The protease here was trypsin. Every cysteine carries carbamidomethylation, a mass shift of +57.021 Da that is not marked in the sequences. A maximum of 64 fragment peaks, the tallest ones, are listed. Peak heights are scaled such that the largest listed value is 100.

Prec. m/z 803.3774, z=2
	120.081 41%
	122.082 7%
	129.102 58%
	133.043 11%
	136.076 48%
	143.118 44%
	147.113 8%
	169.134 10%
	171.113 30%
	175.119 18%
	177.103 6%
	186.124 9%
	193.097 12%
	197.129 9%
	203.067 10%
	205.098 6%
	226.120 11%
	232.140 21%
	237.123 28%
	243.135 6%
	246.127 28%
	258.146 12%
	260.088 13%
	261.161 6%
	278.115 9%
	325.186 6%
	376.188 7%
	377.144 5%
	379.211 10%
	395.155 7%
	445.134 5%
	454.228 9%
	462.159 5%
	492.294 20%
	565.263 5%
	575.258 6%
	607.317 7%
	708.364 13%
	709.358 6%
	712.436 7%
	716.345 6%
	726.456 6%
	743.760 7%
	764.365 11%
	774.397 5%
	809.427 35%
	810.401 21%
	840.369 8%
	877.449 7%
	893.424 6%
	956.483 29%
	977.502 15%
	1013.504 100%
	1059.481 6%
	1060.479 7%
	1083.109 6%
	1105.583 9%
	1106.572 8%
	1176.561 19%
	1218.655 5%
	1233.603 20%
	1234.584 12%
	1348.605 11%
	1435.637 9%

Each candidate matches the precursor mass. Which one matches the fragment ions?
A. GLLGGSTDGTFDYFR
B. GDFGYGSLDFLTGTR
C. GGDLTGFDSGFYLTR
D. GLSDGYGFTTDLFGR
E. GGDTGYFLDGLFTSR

Result: D, GLSDGYGFTTDLFGR. Matching b and y ions: 3 for A, 3 for B, 1 for C, 15 for D and 1 for E.

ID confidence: 0.99
What each peak is: 120.081 imm(F) | 136.076 imm(Y) | 143.118 a2 | 171.113 b2 | 175.119 y1 | 177.103 int GF-CO | 203.067 int SD | 205.098 int GF | 232.140 y2 | 258.146 b3 | 260.088 int SDG | 261.161 int LF | 278.115 int GYG | 376.188 int DLF | 379.211 y3 | 492.294 y4 | 607.317 y5 | 708.364 y6 | 809.427 y7 | 956.483 y8 | 1013.504 y9 | 1176.561 y10 | 1233.603 y11 | 1348.605 y12 | 1435.637 y13